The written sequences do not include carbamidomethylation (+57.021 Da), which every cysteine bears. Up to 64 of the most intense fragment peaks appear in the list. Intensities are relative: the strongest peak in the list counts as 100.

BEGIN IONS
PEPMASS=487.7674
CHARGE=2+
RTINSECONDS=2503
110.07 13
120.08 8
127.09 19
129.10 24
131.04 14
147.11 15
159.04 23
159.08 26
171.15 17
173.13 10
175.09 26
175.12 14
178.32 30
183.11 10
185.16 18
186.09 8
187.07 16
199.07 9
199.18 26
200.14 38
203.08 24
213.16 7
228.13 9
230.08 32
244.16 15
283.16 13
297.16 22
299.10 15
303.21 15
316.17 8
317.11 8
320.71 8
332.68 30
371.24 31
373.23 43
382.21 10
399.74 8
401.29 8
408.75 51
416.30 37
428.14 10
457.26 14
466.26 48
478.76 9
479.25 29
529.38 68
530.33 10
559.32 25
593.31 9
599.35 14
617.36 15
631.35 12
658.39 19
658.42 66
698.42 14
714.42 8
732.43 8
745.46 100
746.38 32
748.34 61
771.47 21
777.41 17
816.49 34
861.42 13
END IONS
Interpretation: [+43.0058]-DASELLRK - 90%
Modifications: carbamylation on the N-terminus | Formula: C40H71N13O15 | Matched intensity: 45% | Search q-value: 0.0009 | Precursor neutral mass: 973.520 Da
Annotated peaks:
- 129.10: y1-H2O
- 131.04: a1
- 147.11: y1
- 159.04: b1
- 159.08: internal AS
- 230.08: b2
- 299.10: b3-H2O
- 303.21: y2
- 317.11: b3
- 320.71: y5-H2O++
- 373.23: y6++
- 399.74: y7-H2O++
- 408.75: y7++
- 416.30: y3
- 428.14: b4-H2O
- 478.76: p-H2O++
- 479.25: p-NH3++
- 529.38: y4
- 658.42: y5
- 745.46: y6
- 816.49: y7

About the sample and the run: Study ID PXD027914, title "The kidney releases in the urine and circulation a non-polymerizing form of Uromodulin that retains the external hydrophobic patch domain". Sample conditions: organism: Homo sapiens; method: Orbitrap Fusion Lumos, trypsin digest, EThcD. Protein cleavage by trypsin. Fragmentation: HCD.